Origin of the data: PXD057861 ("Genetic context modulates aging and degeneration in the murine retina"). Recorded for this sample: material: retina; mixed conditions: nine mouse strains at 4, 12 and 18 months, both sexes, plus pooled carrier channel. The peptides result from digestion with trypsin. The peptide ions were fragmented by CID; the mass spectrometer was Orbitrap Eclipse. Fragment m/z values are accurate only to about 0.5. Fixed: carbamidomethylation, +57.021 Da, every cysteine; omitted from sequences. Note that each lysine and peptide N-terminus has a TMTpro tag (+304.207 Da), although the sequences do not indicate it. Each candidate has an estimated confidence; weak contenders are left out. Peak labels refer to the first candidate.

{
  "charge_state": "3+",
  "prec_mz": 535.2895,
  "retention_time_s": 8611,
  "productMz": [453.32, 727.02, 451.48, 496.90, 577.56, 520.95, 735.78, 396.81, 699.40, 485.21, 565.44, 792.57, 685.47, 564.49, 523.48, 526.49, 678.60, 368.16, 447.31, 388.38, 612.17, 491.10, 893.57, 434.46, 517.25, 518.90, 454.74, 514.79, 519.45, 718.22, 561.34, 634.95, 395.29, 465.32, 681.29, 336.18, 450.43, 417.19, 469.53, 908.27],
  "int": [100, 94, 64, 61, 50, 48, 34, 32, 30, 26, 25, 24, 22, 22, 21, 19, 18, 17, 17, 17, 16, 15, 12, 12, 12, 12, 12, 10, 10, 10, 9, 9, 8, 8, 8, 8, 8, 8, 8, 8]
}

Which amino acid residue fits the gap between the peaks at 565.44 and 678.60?
A residue mass of 113.08, that of leucine or isoleucine (L/I), matches the observed gap of 113.16.

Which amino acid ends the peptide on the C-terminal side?
It is aspartate (D).

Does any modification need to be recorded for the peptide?
The answer is no.

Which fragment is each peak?
- b6^2, 453.32
- b11-H2O^2, 727.02
- b7^2, 496.90
- b11^2 or b4, 735.78
- y6, 699.40
- b2, 565.44
- b5, 792.57
- b10^2, 685.47
- b3, 678.60
- y4-H2O, 447.31
- y5, 612.17
- b9^2, 634.95
- y4, 465.32
- y6-H2O, 681.29
- y3, 336.18

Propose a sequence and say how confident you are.
LFIGGLSFETTD - high, 99%

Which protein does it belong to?
Heterogeneous nuclear ribonucleoprotein A1 (Hnrnpa1, P49312), residues 16 to 27; number of other genes with the same peptide: 2.